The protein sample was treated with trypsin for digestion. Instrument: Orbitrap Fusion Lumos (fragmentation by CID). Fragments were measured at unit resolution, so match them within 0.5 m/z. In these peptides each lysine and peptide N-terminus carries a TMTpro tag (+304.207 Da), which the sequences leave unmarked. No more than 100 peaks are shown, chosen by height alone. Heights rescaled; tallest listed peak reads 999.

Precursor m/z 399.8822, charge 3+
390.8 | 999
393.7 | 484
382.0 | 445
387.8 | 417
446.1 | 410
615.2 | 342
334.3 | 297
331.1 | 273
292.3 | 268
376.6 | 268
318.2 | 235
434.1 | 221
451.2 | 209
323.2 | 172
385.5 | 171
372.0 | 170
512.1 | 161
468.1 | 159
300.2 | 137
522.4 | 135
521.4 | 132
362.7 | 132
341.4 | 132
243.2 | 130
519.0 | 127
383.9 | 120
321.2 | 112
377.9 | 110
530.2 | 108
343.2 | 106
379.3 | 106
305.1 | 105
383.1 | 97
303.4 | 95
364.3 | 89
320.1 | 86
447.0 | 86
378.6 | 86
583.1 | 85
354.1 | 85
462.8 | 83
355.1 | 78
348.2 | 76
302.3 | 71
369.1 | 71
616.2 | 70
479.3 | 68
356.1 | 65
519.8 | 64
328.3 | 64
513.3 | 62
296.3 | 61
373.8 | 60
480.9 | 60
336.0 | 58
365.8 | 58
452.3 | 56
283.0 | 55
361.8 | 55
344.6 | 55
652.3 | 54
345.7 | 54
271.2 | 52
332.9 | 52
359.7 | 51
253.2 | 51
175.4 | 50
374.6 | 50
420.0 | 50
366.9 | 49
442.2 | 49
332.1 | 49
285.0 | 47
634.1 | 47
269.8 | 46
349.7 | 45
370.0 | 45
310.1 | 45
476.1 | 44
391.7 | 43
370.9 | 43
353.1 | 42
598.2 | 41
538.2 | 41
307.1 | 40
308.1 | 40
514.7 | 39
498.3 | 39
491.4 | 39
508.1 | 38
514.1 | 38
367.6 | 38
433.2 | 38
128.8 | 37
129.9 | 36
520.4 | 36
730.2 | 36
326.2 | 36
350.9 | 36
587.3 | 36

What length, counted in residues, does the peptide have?
Residues: 7.

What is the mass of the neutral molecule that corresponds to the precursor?
1196.625 Da; that is (m/z − 1.00728) times 3.

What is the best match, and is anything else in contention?
YFHDGVR
Confidence in the match: 0.95

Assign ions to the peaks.
292.3 is y5(2+), 331.1 is y3, 376.6 is b3(2+), 393.7 is precursor-H2O(3+), 434.1 is b4(2+), 446.1 is y4, 447.0 is y4 M+1, 462.8 is b5(2+), 468.1 is b1, 512.1 is b6(2+), 583.1 is y5, 615.2 is b2, 616.2 is b2 M+1, 730.2 is y6

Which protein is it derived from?
Importin-5 (Ipo5, Q8BKC5), residues 714 to 720.

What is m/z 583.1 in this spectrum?
m/z 583.1 corresponds to y5, i.e. the last 5 residues (HDGVR), charge 1+.

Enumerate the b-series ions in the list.
b1, b2, b3, b4, b5 and b6.

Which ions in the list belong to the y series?
y3, y4, y5 and y6.